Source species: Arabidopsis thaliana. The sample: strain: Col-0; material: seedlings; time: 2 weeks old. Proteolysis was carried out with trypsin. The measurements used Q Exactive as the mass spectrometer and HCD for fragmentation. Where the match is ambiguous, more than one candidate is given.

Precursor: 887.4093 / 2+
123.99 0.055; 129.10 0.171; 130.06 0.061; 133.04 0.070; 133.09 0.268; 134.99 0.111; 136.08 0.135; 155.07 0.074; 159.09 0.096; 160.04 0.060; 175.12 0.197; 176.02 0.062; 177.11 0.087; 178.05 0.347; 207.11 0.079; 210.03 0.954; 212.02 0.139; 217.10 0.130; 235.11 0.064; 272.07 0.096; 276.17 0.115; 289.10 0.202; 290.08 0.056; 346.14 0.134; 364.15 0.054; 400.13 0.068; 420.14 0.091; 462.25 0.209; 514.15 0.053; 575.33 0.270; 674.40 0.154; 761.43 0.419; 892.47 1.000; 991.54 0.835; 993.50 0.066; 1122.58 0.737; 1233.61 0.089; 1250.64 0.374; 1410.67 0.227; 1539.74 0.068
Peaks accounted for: 133.04 -> immonium C(cam), 159.09 -> immonium W, 175.12 -> y1, 207.11 -> a2, 217.10 -> b2-H2O, 235.11 -> b2, 272.07 -> int EC(cam)-H2O, 276.17 -> y2, 289.10 -> int C(cam)Q, 290.08 -> int EC(cam), 346.14 -> b3-H2O, 364.15 -> b3, 420.14 -> int C(cam)QM, 462.25 -> y3, 575.33 -> y4, 674.40 -> y5, 761.43 -> y6, 892.47 -> y7, 991.54 -> y8, 1122.58 -> y9, 1233.61 -> y10-NH3, 1250.64 -> y10, 1410.67 -> y11
Possible sequences:
1. FSEC(cam)QMVMSVLWTR, 99%
Theoretical neutral mass: 1772.8048 Da | Share of listed intensity explained: 67% | Bond coverage: 12 of 13 | Measured neutral mass: 1772.804 Da | Order not shown by the fragments: F1-S2